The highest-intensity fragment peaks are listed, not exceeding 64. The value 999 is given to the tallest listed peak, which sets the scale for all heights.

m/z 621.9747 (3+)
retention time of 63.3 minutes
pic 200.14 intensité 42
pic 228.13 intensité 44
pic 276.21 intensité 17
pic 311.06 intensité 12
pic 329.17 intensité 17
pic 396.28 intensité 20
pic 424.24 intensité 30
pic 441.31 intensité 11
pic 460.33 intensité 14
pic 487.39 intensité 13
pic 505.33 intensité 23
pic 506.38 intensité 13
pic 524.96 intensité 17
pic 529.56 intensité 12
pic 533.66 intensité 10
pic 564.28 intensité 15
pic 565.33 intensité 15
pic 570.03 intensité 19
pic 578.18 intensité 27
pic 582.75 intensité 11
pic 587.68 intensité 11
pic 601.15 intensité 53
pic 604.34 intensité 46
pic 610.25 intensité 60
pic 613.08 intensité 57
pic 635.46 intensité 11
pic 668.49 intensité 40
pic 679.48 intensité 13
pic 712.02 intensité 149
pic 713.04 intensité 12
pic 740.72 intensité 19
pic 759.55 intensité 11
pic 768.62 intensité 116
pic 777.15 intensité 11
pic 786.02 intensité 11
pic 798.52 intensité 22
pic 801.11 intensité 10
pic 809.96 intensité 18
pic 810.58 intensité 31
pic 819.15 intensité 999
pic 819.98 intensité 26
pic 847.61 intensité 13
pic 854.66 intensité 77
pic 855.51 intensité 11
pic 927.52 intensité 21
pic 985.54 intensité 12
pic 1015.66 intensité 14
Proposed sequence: [Carbamidomethyl]-GITISTAHVEYETETR (0.70)
Assignments:
ion	m/z
a(2)	200.14
b(2)	228.13
b(4)-H2O	424.24
y(11)++	668.49
y(12)++	712.02
y(13)++	768.62
y(6)	798.52
y(14)++	819.15
y(7)	927.52

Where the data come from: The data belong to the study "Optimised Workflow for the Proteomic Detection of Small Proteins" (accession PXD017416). Sampled organism(s): Bacillus subtilis subsp. subtilis str. 168. Conditions of this sample: strain: 168 trp+; material: cells; extract: trypsin digest; method: LTQ Orbitrap Elite, CID. Protease used: trypsin. Fragmentation | CID. Fragment masses are of low resolution, good to about 0.5 m/z.